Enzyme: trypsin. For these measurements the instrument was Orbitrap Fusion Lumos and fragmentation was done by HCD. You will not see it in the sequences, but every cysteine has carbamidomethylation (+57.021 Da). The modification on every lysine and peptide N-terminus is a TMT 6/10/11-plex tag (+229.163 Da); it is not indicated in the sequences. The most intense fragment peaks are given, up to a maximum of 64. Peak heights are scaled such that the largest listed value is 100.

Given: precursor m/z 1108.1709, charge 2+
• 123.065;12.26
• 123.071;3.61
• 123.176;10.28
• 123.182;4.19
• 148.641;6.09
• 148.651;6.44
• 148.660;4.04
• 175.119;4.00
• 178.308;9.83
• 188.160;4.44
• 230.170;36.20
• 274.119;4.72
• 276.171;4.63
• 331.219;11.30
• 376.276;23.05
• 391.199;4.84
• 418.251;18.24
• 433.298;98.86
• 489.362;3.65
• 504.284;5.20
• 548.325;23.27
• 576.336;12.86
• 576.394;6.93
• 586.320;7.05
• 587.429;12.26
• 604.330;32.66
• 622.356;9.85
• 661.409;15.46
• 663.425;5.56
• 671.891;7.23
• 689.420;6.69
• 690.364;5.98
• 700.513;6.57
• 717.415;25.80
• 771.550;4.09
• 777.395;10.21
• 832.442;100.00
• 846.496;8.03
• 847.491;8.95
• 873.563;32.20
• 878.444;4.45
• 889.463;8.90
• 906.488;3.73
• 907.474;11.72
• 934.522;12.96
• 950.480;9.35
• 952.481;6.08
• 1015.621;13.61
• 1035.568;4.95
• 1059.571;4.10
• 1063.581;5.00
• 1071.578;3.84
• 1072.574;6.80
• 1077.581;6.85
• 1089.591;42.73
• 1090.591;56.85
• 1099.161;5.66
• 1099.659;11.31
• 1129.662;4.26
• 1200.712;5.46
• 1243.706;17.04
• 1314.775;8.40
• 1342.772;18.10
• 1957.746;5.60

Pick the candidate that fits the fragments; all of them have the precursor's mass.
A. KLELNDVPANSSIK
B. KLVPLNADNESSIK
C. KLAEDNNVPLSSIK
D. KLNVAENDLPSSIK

Chosen: C (KLAEDNNVPLSSIK).

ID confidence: 0.99
Peak assignments: 230.170: cleaved tag, 873.563: y6, 376.276: y1, 1342.772: b8, 1243.706: b7, 1015.621: b5, 587.429: b1, 1099.659: precursor-NH3(2+), 622.356: b7(2+), 1314.775: a8, 671.891: b8(2+), 576.394: y3, 700.513: b2, 1099.161: precursor-H2O(2+), 663.425: y4, 1200.712: y9, 1129.662: b6, 771.550: b3, 489.362: y2